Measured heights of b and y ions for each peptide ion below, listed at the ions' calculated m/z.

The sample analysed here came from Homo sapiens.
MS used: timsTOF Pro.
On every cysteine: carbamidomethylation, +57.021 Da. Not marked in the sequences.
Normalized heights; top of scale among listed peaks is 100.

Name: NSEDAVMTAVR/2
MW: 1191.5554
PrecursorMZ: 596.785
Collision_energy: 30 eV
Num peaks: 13
274.187 12 y(2)
331.125 35 b(3)
345.224 12 y(3)
446.152 30 b(4)
446.272 66 y(4)
517.189 16 b(5)
577.313 100 y(5)
616.257 23 b(6)
676.381 17 y(6)
747.418 32 y(7)
862.445 26 y(8)
991.488 33 y(9)
1078.520 24 y(10)

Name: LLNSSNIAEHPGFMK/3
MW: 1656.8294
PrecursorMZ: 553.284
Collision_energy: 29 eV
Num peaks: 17
227.175 40 b(2)
278.153 38 y(2)
423.202 46 y(7)(2+)
425.222 27 y(3)
482.243 39 y(4)
515.263 82 y(9)(2+)
579.296 45 y(5)
629.325 30 b(6)
659.316 59 y(12)(2+)
716.338 100 y(13)(2+)
716.355 40 y(6)
772.880 6 y(14)(2+)
845.397 26 y(7)
916.435 46 y(8)
1029.519 17 y(9)
1143.562 34 y(10)
1230.594 5 y(11)

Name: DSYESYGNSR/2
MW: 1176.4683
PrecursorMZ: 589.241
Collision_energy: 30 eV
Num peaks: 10
262.151 27 y(2)
366.130 29 b(3)
376.194 36 y(3)
433.215 41 y(4)
495.172 28 b(4)
582.204 18 b(5)
596.279 49 y(5)
683.311 81 y(6)
812.353 100 y(7)
975.417 26 y(8)

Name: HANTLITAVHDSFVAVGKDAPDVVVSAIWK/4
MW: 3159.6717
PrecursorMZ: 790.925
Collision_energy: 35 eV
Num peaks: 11
517.313 17 y(4)
529.791 100 b(10)(2+)
537.278 25 b(5)
604.345 67 y(5)
703.414 68 y(6)
704.354 80 b(13)(2+)
751.410 43 b(7)
802.482 65 y(7)
822.447 76 b(8)
1052.060 40 y(20)(2+)
1113.630 65 y(10)

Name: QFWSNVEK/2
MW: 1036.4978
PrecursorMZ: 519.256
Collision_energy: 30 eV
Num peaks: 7
276.155 36 y(2)
375.224 17 y(3)
489.267 29 y(4)
576.299 100 y(5)
762.357 14 b(6)
762.378 11 y(6)
909.446 18 y(7)

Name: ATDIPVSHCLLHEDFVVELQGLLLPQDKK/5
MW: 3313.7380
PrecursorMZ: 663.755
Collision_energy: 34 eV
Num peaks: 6
491.227 97 b(9)(2+)
615.346 61 y(5)
728.430 100 y(6)
841.514 40 y(7)
1011.620 41 y(9)
1252.762 90 y(11)

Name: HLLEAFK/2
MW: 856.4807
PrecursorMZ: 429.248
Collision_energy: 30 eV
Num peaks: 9
251.150 100 b(2)
294.181 94 y(2)
364.234 16 b(3)
365.218 31 y(3)
493.277 100 b(4)
494.261 27 y(4)
564.314 25 b(5)
607.345 24 y(5)
720.429 28 y(6)